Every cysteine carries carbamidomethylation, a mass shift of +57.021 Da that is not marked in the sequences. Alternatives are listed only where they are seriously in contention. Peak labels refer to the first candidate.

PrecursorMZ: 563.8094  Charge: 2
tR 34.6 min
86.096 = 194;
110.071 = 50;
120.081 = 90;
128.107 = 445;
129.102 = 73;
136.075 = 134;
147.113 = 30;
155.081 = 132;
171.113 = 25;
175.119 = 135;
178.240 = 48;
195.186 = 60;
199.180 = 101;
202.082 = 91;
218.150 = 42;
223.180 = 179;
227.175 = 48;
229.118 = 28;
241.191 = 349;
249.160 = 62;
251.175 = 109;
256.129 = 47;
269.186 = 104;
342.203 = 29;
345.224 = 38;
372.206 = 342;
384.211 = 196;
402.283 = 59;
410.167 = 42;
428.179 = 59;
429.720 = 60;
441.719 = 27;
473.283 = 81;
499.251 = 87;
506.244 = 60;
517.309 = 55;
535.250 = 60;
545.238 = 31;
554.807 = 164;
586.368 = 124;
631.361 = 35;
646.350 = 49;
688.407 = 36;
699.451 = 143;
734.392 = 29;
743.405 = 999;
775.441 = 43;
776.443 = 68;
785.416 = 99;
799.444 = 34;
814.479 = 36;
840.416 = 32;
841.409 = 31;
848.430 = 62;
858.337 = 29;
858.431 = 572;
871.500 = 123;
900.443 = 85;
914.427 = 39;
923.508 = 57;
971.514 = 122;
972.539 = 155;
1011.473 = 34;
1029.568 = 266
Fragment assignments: y1 = 175.119, y3 = 345.224, y4 = 473.283, y5 = 586.368, y6 = 699.451, y7 = 814.479, y8 = 871.500, y9 = 972.539, y10 = 1029.568, b2 = 155.081, b3 = 256.129, b5 = 428.179, b5-H2O = 410.167, precursor-H2O^2 = 554.807, DII internal = 342.203, immonium L/I = 86.096
Top candidate: PGTGDIIQAVR
How sure: 0.90
Elemental formula: C48H83N15O16; Calculated monoisotopic mass: 1125.6142 Da; Matched intensity: 24%; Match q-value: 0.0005; Measured neutral mass: 1125.604 Da; Order not shown by the fragments: A9-V10

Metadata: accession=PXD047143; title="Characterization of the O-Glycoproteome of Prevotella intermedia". The sample originates from Prevotella intermedia ATCC 25611 = DSM 20706. Experimental condition: strain: ATCC 25611. Peptides were generated by digestion with trypsin. Acquisition: HCD on Orbitrap Fusion Lumos.